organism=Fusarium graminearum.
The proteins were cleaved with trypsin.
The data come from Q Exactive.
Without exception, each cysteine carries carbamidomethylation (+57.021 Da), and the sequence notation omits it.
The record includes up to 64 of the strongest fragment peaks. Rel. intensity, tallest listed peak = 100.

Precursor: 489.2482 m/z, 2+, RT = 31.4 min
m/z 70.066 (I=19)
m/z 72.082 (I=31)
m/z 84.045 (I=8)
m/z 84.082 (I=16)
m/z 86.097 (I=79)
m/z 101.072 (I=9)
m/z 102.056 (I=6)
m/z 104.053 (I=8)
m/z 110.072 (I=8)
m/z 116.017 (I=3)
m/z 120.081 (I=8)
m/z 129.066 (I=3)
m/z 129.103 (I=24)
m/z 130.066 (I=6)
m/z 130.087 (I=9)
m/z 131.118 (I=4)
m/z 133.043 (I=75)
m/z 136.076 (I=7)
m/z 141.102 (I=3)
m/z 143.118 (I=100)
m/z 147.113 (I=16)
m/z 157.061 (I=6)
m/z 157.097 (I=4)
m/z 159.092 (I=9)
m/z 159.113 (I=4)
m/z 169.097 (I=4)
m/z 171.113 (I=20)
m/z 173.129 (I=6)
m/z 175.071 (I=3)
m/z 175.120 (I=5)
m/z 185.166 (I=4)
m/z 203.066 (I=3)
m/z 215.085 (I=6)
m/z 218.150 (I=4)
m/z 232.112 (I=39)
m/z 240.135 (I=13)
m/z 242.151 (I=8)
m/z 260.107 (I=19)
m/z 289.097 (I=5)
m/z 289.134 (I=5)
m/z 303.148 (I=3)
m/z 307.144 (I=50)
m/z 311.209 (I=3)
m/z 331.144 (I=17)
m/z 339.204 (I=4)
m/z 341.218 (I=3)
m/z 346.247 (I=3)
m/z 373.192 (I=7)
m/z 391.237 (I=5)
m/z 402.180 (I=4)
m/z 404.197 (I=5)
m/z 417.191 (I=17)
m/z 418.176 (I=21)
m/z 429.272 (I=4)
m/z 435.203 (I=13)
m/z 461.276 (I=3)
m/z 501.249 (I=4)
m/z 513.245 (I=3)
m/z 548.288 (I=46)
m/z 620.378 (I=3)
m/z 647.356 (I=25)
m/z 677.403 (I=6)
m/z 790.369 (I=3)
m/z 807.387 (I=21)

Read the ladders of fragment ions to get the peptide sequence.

The precursor's neutral mass is 976.482 Da, given m/z 489.2482 and charge 2+.

y fragments, read from the C-terminus, starting with one water and one proton (19.018):
y1 147.113: +128.095 = K
y2 307.144: +160.031 = C(+57.02)
y3 435.203: +128.059 = Q
y4 548.288: +113.085 = L/I
y5 647.356: +99.068 = V
y6 807.387: +160.031 = C(+57.02)
What remains between the final y ion and the whole peptide (MH+)? 170.10 = possibly A + V, or G + L/I (order not shown)

b series, read from the N-terminus, beginning at a proton (1.007):
b2 171.113: +170.106 = possibly A + V, or G + L/I (order not shown)
b3 331.144: +160.031 = C(+57.02)

That gives [170.106]CVLQCK; these steps do not settle the rest. I and L are not distinguished.

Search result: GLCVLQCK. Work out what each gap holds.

170.106 Da is GL, whose residues add up to 170.106.
Total: 976.483 Da calculated, 976.482 Da from the precursor.

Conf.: 99%
Fragment annotation: y1 = 147.11; y2 = 307.14; y3 = 435.20; y4 = 548.29; y5 = 647.36; y6 = 807.39; y6(2+) = 404.20; b2 = 171.11; b3 = 331.14; y1-H2O = 129.10; y1-NH3 = 130.09; y2-H2O = 289.13; y3-H2O = 417.19; y3-NH3 = 418.18; a2 = 143.12; a3 = 303.15; int CV-CO = 232.11; int LQ = 242.15; int CV = 260.11; int QC = 289.10; int VLQ = 341.22; int LCV = 373.19; int LQC = 402.18; int CVLQ = 501.25; imm V = 72.08; imm Q-NH3 = 84.05; imm K-NH3 = 84.08; imm L/I = 86.10; imm Q = 101.07; imm C(cam) = 133.04